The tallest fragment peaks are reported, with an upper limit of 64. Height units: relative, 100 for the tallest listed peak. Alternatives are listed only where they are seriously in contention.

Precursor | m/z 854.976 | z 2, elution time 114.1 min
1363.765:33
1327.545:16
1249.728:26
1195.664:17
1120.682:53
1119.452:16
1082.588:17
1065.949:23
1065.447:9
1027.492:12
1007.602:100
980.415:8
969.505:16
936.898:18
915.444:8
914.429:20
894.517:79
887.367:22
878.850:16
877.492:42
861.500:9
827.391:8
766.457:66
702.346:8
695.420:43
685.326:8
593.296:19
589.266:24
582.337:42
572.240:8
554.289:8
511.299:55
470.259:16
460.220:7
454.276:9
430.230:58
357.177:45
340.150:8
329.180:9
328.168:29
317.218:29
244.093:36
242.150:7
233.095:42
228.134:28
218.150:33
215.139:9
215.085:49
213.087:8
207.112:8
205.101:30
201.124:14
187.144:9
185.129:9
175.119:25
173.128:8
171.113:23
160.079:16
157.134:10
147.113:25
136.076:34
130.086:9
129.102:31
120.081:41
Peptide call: MTLNELLQALAGHGIK
Match confidence: high, 99%
Runners-up: none found
Molecular formula: C75H129N21O22S
Intensity explained: 67%
Cleavages seen: 13 of 15
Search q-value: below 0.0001
From protein: Non-ribosomal peptide synthase/polyketide synthase (MXAN_4299, Q1D4E9)
Residues: 1-16
Residues whose order the peaks leave open: M1-T2, G14-I15
Peak labels:
- 129.10: y_1-H2O
- 130.09: y_1-NH3
- 147.11: y_1
- 157.13: int AL-CO
- 171.11: int GI
- 185.13: int AL
- 187.14: int TL-CO
- 205.10: a_2
- 215.09: b_2-H2O
- 215.14: int TL
- 228.13: int LN
- 233.10: b_2
- 242.15: int LQ
- 244.09: int NE
- 317.22: y_3
- 328.17: b_3-H2O
- 329.18: int TLN
- 357.18: int LNE
- 454.28: y_4
- 460.22: b_4
- 470.26: int LNEL
- 511.30: y_5
- 572.24: b_5-NH3
- 582.34: y_6
- 589.27: b_5
- 685.33: b_6-NH3
- 695.42: y_7
- 702.35: b_6
- 766.46: y_8
- 877.49: y_9-NH3
- 894.52: y_9
- 1007.60: y_10
- 1120.68: y_11
- 1249.73: y_12
- 1363.77: y_13
Probable co-eluting peptide: SFMDGFRYDAHPMSMVSSTVAALSSFYPDAK (4+, m/z 854.64): y_2 218.15, y_4 430.23, y_5 593.30, y_7 827.39, y_8 914.43, b_9 1119.45, b_11 1327.55

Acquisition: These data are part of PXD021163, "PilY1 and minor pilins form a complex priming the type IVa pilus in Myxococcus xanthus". This sample is of Myxococcus xanthus DK 1622 origin. Sample details: strain: DK1622 derivative. Peptides were generated by digestion with trypsin. The mass spectrometer was Q Exactive.